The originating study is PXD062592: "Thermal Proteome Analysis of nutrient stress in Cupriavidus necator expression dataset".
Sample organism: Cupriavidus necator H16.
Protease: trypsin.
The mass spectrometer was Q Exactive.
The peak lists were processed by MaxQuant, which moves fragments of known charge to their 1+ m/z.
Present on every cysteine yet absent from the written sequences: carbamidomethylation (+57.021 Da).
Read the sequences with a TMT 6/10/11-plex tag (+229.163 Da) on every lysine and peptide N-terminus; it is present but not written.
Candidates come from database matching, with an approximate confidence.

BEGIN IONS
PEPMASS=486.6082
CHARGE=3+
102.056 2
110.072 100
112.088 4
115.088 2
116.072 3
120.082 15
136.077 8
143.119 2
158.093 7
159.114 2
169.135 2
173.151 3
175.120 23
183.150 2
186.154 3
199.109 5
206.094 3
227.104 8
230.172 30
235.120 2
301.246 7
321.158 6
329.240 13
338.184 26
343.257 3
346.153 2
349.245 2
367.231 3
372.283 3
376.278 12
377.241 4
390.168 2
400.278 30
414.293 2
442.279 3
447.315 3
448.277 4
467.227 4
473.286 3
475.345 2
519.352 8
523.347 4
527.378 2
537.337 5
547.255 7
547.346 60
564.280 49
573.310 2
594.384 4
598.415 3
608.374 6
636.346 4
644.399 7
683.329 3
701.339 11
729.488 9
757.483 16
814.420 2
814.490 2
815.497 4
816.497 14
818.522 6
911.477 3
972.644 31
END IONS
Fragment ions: 175.120 y1 +R; 338.184 y2 +Y; 467.227 y3 +E; 564.280 y4 +P; 701.339 y5 +H; 814.420 y6 +L; 911.477 y7 +P; 329.240 b1 +V; 400.278 b2 +A; 547.346 b3 +F; 644.399 b4 +P; 757.483 b5 +L; 158.093 y1-NH3; 321.158 y2-NH3; 547.255 y4-NH3; 683.329 y5-H2O; 301.246 a1; 372.283 a2; 519.352 a3; 729.488 a5; 199.109 internal PE-CO; 227.104 internal PE; 235.120 internal HP; 390.168 internal PEY; 102.056 imm(E); 110.072 imm(H); 112.088 imm(R-NH3); 120.082 imm(F); 136.077 imm(Y); 230.172 cleaved tag
Call: VAFPLHPEYR
Conf.: 0.99
Not ruled out: nothing close
Modifications: only the fixed ones
Calculated mass: 1456.8030 Da
Explained intensity: 76%
Bonds covered: 9 of 9
Protein match: nitrate reductase (quinone) (narH, Q7WX71)
Residues: 338-347
Protein's organism: Cupriavidus necator
Residues the ladder does not order: none